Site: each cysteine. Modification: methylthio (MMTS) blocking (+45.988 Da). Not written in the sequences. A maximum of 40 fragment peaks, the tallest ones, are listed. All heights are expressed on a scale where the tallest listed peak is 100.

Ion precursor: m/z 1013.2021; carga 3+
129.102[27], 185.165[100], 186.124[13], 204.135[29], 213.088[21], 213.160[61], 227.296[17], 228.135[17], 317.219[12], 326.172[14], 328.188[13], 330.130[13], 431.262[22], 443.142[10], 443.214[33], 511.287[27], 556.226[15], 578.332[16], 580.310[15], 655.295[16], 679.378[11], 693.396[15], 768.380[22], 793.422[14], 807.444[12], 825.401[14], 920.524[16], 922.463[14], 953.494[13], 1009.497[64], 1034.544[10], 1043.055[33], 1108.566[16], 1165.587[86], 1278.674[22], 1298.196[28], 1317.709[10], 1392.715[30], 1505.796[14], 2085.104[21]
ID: IVDDPDLGKPPQTGVLNLGVSENTFNIGK (almost certain, 99%)
PTMs: none
Intensity explained: 91%
Backbone bonds with an ion: 20 of 28
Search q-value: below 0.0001
Neutral mass: 3036.584 Da
Stretches of unproven order: I1-V2, P5-D6, P10-V15, G28-K29
Fragment matches:
y2 204.135
y3 317.219
y4 431.262
y5 578.332
y6 679.378
y7 793.422
y8 922.463
y9 1009.497
y10 1108.566
y11 1165.587
y12 1278.674
y13 1392.715
y14 1505.796
y20 2085.104
y20^2 1043.055
y25^2 1298.196
b2 213.160
b3 328.188
b4 443.214
b6 655.295
b7 768.380
b8 825.401
b9 953.494
y1-18 129.102
y2-18 186.124
y20-17^2 1034.544
a2 185.165
internal DP 213.088
internal LN 228.135
internal PDL 326.172
internal VDD 330.130
internal DDPD 443.142
internal PDLGK 511.287
internal PPQTGV 580.310

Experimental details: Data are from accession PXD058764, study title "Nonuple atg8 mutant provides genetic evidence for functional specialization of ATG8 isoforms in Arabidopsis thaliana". Sample from Arabidopsis thaliana. Sample conditions: strain: Col-0; material: seedlings, 7-day-old; extract: streptavidin pull-down of biotinylated proteins, on-bead trypsin digest. Enzyme: trypsin. Instrument and fragmentation method: Orbitrap Exploris 480, HCD.